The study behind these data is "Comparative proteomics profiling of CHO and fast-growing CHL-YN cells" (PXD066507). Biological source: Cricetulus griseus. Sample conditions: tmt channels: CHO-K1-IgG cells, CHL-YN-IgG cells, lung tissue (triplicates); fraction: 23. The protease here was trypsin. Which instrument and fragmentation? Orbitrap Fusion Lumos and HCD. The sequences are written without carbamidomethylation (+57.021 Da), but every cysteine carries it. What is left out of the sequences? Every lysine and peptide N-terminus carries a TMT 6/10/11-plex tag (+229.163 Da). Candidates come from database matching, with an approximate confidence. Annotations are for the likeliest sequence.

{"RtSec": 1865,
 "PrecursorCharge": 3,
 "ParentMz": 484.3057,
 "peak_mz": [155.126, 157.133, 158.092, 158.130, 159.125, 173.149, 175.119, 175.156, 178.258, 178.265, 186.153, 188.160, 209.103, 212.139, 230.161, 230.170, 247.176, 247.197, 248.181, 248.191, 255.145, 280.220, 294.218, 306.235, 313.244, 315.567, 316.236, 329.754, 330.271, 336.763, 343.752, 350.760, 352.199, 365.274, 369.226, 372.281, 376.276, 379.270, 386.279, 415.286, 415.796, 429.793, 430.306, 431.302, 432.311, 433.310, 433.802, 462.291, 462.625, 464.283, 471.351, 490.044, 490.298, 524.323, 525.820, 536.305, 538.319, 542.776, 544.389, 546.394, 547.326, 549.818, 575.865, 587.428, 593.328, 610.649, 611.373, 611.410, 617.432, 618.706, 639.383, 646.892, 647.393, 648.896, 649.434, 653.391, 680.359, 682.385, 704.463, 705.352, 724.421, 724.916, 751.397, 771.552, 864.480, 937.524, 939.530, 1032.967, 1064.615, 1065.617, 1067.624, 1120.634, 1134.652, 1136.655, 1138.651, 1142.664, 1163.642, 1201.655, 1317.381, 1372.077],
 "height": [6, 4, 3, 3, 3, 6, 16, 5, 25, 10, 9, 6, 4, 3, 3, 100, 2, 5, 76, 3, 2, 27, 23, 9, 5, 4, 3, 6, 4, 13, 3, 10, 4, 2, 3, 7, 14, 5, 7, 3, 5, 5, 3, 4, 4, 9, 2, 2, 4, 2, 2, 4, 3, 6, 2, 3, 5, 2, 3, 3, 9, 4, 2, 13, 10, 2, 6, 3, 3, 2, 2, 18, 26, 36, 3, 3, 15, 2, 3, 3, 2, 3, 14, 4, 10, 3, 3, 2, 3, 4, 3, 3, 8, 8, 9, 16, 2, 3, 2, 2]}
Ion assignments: {"376.28": "y1", "536.31": "y2", "593.33": "y3", "680.36": "y4", "751.40": "y5", "864.48": "y6", "587.43": "b1", "294.22": "b1^2", "350.76": "b2^2", "771.55": "b3", "386.28": "b3^2", "429.79": "b4^2", "538.32": "b6^2", "230.17": "cleaved tag"}
Top hit: KLASGCK
Certainty: 0.99
Modified residues: only the fixed ones
Chemical formula: C55[13C]12H118N13[15N]3O16S
Precursor error: +0.5 ppm
Explained intensity: 29%
Protein match: Notchless protein homolog 1 (Nle1, A0A9J7GD12)
Position in protein: 172-178
Taxon: Cricetulus griseus
Order not shown by the fragments: none